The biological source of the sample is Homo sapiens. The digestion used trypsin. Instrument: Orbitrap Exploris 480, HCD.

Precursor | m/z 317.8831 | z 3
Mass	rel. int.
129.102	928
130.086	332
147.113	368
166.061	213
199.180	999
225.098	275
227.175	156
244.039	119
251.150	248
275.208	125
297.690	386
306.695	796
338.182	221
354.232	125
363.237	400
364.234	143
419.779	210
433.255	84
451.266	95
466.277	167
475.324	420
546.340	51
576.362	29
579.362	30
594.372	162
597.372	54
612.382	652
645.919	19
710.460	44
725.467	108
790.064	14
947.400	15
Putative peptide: ILHSLLKK, probability 50% / IIHSILKK, probability 50%
I/L variants: identical fragment masses.
Precursor neutral mass: 950.627 Da
Marked peaks, assuming the first:
| m/z | ion |
|---|---|
| 147.113 | y1 |
| 275.208 | y2 |
| 725.467 | y6 |
| 363.237 | y6++ |
| 419.779 | y7++ |
| 227.175 | b2 |
| 364.234 | b3 |
| 451.266 | b4 |
| 129.102 | y1-H2O |
| 130.086 | y1-NH3 |
| 354.232 | y6-H2O++ |
| 433.255 | b4-H2O |
| 546.340 | b5-H2O |
| 199.180 | a2 |
| 338.182 | internal LHS |